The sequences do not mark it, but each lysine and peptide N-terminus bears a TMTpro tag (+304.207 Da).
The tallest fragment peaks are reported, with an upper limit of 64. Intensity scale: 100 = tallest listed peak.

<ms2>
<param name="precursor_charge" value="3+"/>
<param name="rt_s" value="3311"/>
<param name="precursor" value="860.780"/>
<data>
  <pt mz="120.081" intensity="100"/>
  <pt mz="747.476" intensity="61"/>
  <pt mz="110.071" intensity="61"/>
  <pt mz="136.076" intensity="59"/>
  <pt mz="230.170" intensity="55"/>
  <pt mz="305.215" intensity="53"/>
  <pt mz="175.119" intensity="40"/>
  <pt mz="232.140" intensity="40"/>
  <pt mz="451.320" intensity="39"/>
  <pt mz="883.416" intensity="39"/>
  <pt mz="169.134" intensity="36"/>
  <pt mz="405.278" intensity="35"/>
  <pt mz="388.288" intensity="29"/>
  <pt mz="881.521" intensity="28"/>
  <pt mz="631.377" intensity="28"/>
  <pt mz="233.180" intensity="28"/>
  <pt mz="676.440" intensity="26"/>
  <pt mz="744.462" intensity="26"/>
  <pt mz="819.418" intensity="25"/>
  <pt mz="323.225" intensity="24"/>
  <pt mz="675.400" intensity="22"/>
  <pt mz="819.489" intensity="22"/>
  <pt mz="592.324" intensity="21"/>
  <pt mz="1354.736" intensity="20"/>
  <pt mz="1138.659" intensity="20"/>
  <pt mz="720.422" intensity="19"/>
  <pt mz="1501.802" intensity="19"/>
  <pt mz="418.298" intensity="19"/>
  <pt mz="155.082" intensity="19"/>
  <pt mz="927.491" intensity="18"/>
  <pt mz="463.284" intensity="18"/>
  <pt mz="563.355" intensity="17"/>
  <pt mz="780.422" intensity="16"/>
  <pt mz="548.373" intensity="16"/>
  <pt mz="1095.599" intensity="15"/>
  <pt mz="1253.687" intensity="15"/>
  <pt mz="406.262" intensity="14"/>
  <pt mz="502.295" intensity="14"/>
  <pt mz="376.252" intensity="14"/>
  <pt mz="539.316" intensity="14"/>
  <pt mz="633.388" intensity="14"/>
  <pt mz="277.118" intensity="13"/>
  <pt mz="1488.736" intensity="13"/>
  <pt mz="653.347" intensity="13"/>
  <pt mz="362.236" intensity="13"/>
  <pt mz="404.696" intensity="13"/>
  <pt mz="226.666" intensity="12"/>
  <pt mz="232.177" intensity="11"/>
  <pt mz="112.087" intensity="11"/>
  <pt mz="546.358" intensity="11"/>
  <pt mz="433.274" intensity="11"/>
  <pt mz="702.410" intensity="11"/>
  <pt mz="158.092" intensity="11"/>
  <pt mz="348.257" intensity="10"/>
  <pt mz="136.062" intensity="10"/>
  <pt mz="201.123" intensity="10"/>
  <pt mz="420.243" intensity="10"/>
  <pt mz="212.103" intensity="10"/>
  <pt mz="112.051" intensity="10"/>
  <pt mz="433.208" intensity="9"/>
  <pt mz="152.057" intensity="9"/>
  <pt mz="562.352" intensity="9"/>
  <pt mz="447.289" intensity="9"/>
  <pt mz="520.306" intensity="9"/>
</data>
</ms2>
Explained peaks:
- imm H, 110.071
- imm R-NH3, 112.087
- imm F, 120.081
- whole tag, 305.215
- b(1), 406.262
- b(2), 463.284
- b(3), 592.324
- y(5), 631.377
- y(6), 744.462
- b(6)-CH4SO, 819.418
- y(7), 881.521
- b(6), 883.416
- y(10), 1138.659
- y(11), 1253.687
- y(12), 1354.736
- y(13), 1501.802
Sequences that fit:
  TGEM[Oxidation]SGPVFTDSGIHIILRTE: 99%
Monoisotopic mass: 2579.3226 Da
Matched intensity: 34%
Bond coverage: 11 of 20
Protein match: Peptidyl-prolyl cis-trans isomerase NIMA-interacting 1 (PIN1, Q13526)
Residues: 143-163
Species: Homo sapiens
Precursor neutral mass: 2579.318 Da
Order not shown by the fragments: M4-G6, P7-V8, S12-I14, I17-E21

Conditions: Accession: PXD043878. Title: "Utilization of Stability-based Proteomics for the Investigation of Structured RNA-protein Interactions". Sampled organism(s): Homo sapiens. Enzymatic digestion was performed using trypsin. MS instrument: Orbitrap Exploris 480 | fragmentation: HCD.